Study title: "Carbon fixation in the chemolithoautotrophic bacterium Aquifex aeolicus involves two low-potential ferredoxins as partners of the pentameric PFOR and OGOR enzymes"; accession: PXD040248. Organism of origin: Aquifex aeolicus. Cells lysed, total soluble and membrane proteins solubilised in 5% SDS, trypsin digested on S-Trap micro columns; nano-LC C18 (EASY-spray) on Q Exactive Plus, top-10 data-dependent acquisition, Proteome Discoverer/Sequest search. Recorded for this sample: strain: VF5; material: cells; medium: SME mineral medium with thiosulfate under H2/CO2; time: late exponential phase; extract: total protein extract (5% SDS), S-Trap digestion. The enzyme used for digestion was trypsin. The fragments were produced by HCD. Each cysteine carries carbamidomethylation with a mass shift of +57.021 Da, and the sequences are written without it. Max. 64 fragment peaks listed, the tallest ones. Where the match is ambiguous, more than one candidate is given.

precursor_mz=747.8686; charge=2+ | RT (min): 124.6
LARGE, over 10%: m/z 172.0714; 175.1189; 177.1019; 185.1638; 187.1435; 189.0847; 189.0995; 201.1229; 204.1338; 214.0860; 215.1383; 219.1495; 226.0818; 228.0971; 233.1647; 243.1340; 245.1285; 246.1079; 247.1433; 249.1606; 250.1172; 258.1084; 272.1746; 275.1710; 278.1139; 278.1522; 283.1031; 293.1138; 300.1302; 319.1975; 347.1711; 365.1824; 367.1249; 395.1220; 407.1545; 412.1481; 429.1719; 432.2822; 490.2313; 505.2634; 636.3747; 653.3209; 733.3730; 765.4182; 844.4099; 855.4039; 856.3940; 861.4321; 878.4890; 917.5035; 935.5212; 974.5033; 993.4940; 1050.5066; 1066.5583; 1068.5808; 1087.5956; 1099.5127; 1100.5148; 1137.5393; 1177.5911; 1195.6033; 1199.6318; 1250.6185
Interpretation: GNQEMGIEGFLTAK (very strong)
Modified residues: none; Molecular formula: C64H103N17O22S; Precursor error: +2.8 ppm; Share of listed intensity explained: 38%; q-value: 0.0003; Protein match: Bacteriocin (aq_1760, O67639); Taxon: Aquifex aeolicus; Observed mass: 1493.723 Da; Termini: one end was not made by the enzyme; Order not fixed by the main ion series: G1-N2, G9-F10, T12-K14
Identified fragments: b2 at 172.0714 | y2-NH3 at 201.1229 | b3-NH3 at 283.1031 | b3 at 300.1302 | y3 at 319.1975 | b4-NH3 at 412.1481 | b4 at 429.1719 | y4 at 432.2822 | y6 at 636.3747 | y7 at 765.4182 | y8 at 878.4890 | y9-H2O at 917.5035 | y9 at 935.5212 | y10 at 1066.5583 | y11-H2O at 1177.5911 | y11 at 1195.6033